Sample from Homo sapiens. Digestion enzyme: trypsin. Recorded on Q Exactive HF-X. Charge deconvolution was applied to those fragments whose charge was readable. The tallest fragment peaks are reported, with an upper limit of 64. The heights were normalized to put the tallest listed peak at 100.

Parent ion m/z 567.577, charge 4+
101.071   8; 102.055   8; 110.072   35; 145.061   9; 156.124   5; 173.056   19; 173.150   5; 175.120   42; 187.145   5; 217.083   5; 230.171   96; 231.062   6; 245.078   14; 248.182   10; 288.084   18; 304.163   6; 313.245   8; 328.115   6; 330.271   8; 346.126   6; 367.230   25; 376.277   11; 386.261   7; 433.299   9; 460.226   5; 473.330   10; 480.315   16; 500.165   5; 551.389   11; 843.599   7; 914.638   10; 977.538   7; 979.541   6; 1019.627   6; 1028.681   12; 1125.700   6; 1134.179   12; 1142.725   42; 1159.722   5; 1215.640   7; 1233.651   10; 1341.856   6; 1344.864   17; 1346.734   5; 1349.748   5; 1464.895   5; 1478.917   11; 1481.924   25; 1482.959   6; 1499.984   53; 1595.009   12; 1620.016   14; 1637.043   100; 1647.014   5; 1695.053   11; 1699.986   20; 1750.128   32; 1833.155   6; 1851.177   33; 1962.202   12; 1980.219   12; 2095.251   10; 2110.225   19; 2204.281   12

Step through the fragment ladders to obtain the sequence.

The precursor, m/z 567.577 with charge state 4+, has neutral mass 2266.279 Da.

y series, read from the C-terminus, starting from water plus a proton (19.018):
y1 175.120: +156.102 = R
y 843.599: +668.479 = a gap, left open
y 914.638: +71.039 = A
y 1028.681: +114.043 = N
y 1142.725: +114.044 = N
y 1499.984: +357.259 = K(+229.16)
y 1637.043: +137.059 = H
y 1750.128: +113.085 = L/I
y 1851.177: +101.049 = T
y 1980.219: +129.042 = E
y 2095.251: +115.032 = D
MH+ exceeds the last y ion by 172.04, corresponding to a gap that fits D + G (order open)

b-ion ladder, read starting at the N-terminus, from a single proton (1.007):
b2 173.056: +172.049 = a gap that fits D + G (order open)
b3 288.084: +115.028 = D

Combined: {172.049}DETLHK(tmt)NNA{668.479}R. These steps give only the mass of each gap. L = Leu or Ile.

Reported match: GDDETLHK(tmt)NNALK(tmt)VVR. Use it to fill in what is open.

- GD: calculated 172.048, observed 172.049
- LK(tmt)VV: calculated 668.479, observed 668.479
Its calculated mass is 2266.280 Da, and the precursor gives 2266.279.

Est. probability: 0.99
Explained peaks: 102.055 [imm E], 110.072 [imm H], 145.061 [a2], 173.056 [b2], 175.120 [y1], 217.083 [int. DE-CO], 230.171 [tag ion], 231.062 [int. DD], 245.078 [int. DE], 288.084 [b3], 328.115 [int. DET-H2O], 346.126 [int. DET], 500.165 [b5-H2O], 843.599 [y5], 914.638 [y6], 1028.681 [y7], 1125.700 [y8-NH3], 1142.725 [y8], 1482.959 [y9-NH3], 1499.984 [y9], 1620.016 [y10-NH3], 1637.043 [y10], 1750.128 [y11], 1833.155 [y12-H2O], 1851.177 [y12], 1962.202 [y13-H2O], 1980.219 [y13], 2095.251 [y14]